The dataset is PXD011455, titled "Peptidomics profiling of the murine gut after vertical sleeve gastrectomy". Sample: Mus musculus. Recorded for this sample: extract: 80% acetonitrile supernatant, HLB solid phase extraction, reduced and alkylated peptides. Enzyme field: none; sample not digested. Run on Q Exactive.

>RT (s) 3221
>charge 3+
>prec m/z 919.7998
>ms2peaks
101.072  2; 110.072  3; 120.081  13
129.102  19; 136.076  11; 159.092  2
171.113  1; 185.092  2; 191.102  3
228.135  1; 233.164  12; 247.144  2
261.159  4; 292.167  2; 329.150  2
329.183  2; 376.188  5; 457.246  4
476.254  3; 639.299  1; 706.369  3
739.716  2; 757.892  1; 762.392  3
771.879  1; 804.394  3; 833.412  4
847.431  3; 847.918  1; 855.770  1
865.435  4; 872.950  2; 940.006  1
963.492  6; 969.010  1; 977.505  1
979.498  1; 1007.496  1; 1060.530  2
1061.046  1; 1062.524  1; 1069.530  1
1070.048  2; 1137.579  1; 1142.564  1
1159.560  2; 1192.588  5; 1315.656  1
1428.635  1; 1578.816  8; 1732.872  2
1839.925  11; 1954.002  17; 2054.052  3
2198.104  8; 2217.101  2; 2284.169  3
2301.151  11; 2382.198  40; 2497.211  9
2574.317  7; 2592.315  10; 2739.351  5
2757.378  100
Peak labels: 120.081 is immonium F, 136.076 is immonium Y, 185.092 is internal-PS, 228.135 is internal-IN, 233.164 is a2, 261.159 is b2, 292.167 is internal-YK, 329.150 is y2, 376.188 is b3, 457.246 is y3, 476.254 is internal-PSYK, 804.394 is y6, 977.505 is b18++, 1060.530 is b20-H2O++, 1061.046 is b20-NH3++, 1062.524 is y18-NH3++, 1069.530 is b20++, 1142.564 is b21-NH3++, 1954.002 is b18, 2198.104 is y19, 2301.151 is b21, 2382.198 is y21, 2497.211 is y22, 2574.317 is b23-H2O, 2592.315 is b23, 2757.378 is p
Assignment: FLDPSGKVRPEIINESGNPSYKYF, good, 90%
Chemical formula: C127H189N31O38
Monoisotopic mass: 2756.3810 Da
Share of listed intensity explained: 70%
Cleavages seen: 8 of 23
Protein: Thioredoxin domain-containing protein 12 (Txndc12, Q9CQU0)
Order taken from the database: F1-L2, P4-S5, G6-N18, P19-S20